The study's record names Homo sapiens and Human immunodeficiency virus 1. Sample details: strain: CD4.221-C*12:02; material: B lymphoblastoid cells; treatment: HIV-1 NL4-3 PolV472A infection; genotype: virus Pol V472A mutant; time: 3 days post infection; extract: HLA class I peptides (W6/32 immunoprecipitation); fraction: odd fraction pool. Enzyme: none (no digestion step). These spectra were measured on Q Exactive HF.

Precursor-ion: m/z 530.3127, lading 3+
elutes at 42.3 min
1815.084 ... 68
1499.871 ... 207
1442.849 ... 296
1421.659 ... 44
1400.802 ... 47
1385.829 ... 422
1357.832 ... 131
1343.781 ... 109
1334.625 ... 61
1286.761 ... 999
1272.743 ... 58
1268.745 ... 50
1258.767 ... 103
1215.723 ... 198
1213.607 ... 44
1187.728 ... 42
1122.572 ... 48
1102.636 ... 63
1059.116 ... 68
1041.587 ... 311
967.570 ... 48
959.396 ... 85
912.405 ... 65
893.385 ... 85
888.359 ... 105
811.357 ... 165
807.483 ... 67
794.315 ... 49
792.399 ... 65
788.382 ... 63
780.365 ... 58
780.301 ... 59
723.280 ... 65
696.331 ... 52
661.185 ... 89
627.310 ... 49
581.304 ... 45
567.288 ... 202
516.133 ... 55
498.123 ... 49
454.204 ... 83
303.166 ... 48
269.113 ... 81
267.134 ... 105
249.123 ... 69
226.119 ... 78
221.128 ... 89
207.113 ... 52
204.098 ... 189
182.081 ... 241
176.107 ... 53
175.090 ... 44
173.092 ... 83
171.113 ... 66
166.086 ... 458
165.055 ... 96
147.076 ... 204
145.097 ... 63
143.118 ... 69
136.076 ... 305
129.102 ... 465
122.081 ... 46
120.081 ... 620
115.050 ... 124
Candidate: SSKKLTGRLMLAVGGA
Confidence in the match: 90%
Could also be: none
PTMs: none | Formula: C68H125N21O20S | Monoisotopic mass: 1587.9130 Da | Mass error: +2.0 ppm | Explained intensity: 34% | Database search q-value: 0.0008 | Source protein: Solute carrier family 2, facilitated glucose transporter member 1 (SLC2A1, P11166)
Matched peaks: b12 = 1286.76, b13 = 1385.83, b14 = 1442.85, b15 = 1499.87, y2 = 147.08, b11 = 1215.72, y3 = 204.10, a13 = 1357.83, a12 = 1258.77, b10 = 1102.64, b12-H2O = 1268.75, b3 = 303.17, a11 = 1187.73